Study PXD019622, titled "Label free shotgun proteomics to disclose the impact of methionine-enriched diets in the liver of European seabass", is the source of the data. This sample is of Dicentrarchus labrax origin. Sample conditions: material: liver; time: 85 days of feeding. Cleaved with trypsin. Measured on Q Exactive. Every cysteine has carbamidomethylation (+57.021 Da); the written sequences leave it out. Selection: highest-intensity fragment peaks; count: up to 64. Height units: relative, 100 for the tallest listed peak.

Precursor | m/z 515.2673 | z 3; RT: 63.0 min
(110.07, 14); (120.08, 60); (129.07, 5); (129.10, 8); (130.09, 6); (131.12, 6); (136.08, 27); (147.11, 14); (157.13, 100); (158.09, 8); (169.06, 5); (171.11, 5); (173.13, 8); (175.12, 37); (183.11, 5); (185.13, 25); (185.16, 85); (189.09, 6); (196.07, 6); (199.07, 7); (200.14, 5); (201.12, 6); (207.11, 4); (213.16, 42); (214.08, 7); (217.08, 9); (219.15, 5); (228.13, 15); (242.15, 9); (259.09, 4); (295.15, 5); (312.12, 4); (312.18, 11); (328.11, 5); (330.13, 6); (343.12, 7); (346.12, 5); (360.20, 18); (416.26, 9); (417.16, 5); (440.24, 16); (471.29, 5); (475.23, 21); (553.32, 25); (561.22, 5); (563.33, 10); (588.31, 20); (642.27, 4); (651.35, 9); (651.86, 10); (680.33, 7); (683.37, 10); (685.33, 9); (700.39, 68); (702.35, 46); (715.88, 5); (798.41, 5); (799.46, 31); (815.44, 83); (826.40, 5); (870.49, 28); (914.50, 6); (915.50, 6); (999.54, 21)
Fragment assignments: y1+ (175.12), y2+ (312.18), y3+ (440.24), y4+ (553.32), y5+ (700.39), y6+ (799.46), y7+ (870.49), y8+ (999.54), y12++ (680.33), b2+ (185.13), b3+ (242.15), y1-NH3+ (158.09), y2-NH3+ (295.15), y5-NH3+ (683.37), b9-H2O+ (826.40), a2+ (157.13), internal LG (171.11), internal SE-CO (189.09), internal SE-H2O (199.07), internal SE (217.08), internal EE (259.09), internal EEA-H2O (312.12), internal SEE-H2O (328.11), internal EEA (330.13), internal SEE (346.12), internal SEEA (417.16), immonium H (110.07), immonium F (120.08)
Sequence: ALGSSEEAVFLQHR 99%
Explained intensity: 50%; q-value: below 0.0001; Protein match: Utrophin (utrn, A0A8C4ESG3); Residues: 2646-2659; Taxon: Dicentrarchus labrax; Residues the ladder does not order: A1-L2, S4-E6
Likely co-fragmented peptide: LVLNIDNAR/2 at m/z 514.30, with b2+ (213.16), y3+ (360.20), y4+ (475.23), y5+ (588.31), y6+ (702.35), y7+ (815.44), y8+ (914.50)